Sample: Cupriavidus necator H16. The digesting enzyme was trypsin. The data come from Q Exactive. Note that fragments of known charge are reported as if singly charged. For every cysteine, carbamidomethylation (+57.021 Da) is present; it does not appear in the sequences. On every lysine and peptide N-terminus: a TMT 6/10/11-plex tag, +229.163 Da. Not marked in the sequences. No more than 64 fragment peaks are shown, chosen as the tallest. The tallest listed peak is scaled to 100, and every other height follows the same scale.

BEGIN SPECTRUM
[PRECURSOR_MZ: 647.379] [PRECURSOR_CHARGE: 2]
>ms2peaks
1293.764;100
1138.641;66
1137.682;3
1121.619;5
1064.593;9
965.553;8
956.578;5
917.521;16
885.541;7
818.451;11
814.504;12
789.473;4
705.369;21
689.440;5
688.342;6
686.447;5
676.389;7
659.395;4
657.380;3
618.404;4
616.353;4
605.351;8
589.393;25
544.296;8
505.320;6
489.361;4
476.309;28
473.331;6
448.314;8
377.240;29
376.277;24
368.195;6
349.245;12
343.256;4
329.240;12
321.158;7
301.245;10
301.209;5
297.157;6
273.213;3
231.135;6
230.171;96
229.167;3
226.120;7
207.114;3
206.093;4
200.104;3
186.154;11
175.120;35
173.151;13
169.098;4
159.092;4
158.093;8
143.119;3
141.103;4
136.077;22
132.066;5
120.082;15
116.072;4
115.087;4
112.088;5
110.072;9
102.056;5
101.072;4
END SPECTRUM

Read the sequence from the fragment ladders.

Precursor: m/z 647.379; charge: 2+; neutral mass: 1292.743 Da.

y series, read from the C-terminus, starting from water plus a proton (19.018):
y1 175.120: +156.102 = R
y ion 705.369: +530.249 = a stretch that the mass alone does not identify
y ion 818.451: +113.082 = L/I
y ion 917.521: +99.070 = V
MH+ exceeds the last y ion by 376.23, corresponding to F with the terminal +229.16

Take a proton (1.007) as the start and read the b series from the N-terminus:
b1 377.240: +376.233 = F with the terminal +229.16
b2 476.309: +99.069 = V
b3 589.393: +113.084 = L/I
b4 686.447: +97.054 = P
b ion 814.504: +128.057 = a gap that could be Q, or A + G
b ion 885.541: +71.037 = A
b ion 956.578: +71.037 = A
MH+ less water exceeds the last b ion by 319.16, corresponding to a gap that could be R + Y

b 956.578 plus y 175.120 differs from the neutral mass plus two protons by 163.06 = Y

The steps fix FVLP<gap 128.057>AAYR, where a mass stands for residues that they leave open. I and L are not distinguished.

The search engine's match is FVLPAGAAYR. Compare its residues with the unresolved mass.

AG weighs 128.059, for the gap of 128.057.
Calculated mass 1292.744 Da; observed 1292.743 Da.

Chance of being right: 0.99
Fragment ions: {"y1": 175.120, "y7": 705.369, "y8": 818.451, "y9": 917.521, "b1": 377.240, "b2": 476.309, "b3": 589.393, "b4": 686.447, "b6": 814.504, "b7": 885.541, "b8": 956.578, "y1-17": 158.093, "y2-17": 321.158, "y7-17": 688.342, "a1": 349.245, "a2": 448.314, "AGA internal": 200.104, "PAG internal": 226.120, "PAGA internal": 297.157, "PAGAA internal": 368.195, "immonium R-17": 112.088, "immonium F": 120.082, "immonium Y": 136.077, "cleaved tag": 230.171}